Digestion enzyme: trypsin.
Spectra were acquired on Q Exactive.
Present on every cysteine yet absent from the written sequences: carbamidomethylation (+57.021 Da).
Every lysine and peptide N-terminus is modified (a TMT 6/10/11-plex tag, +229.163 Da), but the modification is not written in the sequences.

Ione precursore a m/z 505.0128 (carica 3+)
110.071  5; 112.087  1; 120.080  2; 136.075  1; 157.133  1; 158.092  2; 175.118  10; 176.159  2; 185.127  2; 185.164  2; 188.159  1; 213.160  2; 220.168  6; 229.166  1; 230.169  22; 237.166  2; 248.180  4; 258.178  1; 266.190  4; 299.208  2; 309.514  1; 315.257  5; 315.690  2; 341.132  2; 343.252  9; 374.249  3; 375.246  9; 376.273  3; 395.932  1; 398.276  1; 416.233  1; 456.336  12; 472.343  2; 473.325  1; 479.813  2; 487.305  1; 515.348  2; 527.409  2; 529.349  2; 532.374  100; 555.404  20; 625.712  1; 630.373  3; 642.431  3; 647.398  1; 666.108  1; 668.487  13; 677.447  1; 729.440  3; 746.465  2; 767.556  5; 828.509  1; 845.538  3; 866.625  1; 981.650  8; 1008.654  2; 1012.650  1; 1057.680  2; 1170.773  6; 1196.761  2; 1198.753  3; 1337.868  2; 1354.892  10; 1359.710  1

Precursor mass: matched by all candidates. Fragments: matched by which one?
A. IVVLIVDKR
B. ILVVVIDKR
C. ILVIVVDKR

Answer: C
Totals of matched b and y ions: 9 for A, 12 for B and 16 for C.

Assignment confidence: 0.99
Assignments: 532.374 y2 | 230.169 whole tag | 555.404 b3 | 668.487 b4 | 456.336 b2 | 175.118 y1 | 343.252 b1 | 981.650 b7 | 1170.773 y8 | 767.556 b5 | 315.257 a1 | 630.373 y3-NH3 | 729.440 y4-NH3 | 845.538 y5 | 479.813 y6 2+ | 1057.680 y7 | 529.349 y7 2+ | 158.092 y1-NH3 | 315.690 y3-NH3 2+ | 515.348 y2-NH3 | 185.164 internal LV-CO | 213.160 internal LV | 527.409 a3 | 746.465 y4 | 866.625 b6 | 258.178 y2-NH3 2+ | 828.509 y5-NH3 | 112.087 immonium R-NH3 | 647.398 y3